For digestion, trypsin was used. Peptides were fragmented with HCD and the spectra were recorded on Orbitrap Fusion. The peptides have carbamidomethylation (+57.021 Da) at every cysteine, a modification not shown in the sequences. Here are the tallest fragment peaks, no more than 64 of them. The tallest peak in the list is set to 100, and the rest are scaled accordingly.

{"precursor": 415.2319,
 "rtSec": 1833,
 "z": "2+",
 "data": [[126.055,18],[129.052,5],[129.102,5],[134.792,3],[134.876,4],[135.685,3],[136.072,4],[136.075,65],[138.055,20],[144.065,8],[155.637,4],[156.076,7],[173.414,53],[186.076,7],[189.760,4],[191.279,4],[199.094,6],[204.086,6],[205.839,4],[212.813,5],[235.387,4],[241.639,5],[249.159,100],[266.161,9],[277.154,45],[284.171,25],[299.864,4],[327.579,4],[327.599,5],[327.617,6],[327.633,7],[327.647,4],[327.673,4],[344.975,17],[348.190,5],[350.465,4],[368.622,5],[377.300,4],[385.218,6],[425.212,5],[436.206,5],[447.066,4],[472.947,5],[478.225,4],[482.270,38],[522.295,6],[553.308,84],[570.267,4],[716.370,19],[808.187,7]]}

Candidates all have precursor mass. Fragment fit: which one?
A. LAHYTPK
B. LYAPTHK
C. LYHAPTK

Option B. Matched b and y ions: 1 for A, 8 for B and 3 for C.

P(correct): 99%
Fragment ions:
129.102: y1-18
136.075: imm(Y)
241.639: y4^2
249.159: a2
266.161: y2-18
277.154: b2
284.171: y2
348.190: b3
385.218: y3
482.270: y4
553.308: y5
716.370: y6